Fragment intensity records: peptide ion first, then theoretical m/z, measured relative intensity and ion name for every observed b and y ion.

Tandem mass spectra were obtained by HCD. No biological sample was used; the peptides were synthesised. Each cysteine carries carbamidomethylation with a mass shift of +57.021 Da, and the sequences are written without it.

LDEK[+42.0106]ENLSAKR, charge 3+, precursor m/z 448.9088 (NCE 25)
[175.12,3] <y1+>
[229.12,15] <b2+>
[231.15,1] <y4++>
[287.69,1] <y5++>
[303.21,2] <y2+>
[344.71,3] <y6++>
[358.16,1] <b3+>
[374.25,5] <y3+>
[409.23,8] <y7++>
[461.28,15] <y4+>
[494.28,20] <y8++>
[528.27,2] <b4+>
[558.80,47] <y9++>
[574.37,3] <y5+>
[616.32,100] <y10++>
[657.31,2] <b5+>
[688.41,6] <y6+>
[771.35,4] <b6+>
[817.45,8] <y7+>
[987.56,1] <y8+>

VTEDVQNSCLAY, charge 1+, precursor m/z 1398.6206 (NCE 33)
[201.12,14] <b2+>
[253.12,3] <y2+>
[445.19,100] <b4+>
[544.26,56] <b5+>
[613.27,6] <y5+>
[672.32,37] <b6+>
[727.31,5] <y6+>
[786.36,25] <b7+>
[855.37,24] <y7+>
[873.39,25] <b8+>
[1033.43,9] <b9+>
[1146.51,5] <b10+>
[1217.55,3] <b11+>

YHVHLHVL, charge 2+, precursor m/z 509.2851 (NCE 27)
[132.10,6] <y1+>
[231.17,20] <y2+>
[301.13,75] <b2+>
[368.23,19] <y3+>
[394.20,100] <b6++>
[400.20,25] <b3+>
[427.75,43] <y7++>
[443.74,77] <b7++>
[481.31,13] <y4+>
[537.26,8] <b4+>
[618.37,28] <y5+>
[650.34,15] <b5+>
[717.44,58] <y6+>
[787.40,40] <b6+>
[854.50,2] <y7+>
[886.47,3] <b7+>

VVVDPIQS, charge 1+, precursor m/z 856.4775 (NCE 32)
[199.14,69] <b2+>
[234.11,89] <y2+>
[298.21,12] <b3+>
[347.19,8] <y3+>
[413.24,35] <b4+>
[444.25,100] <y4+>
[510.29,32] <b5+>
[559.27,20] <y5+>
[623.38,14] <b6+>
[751.43,6] <b7+>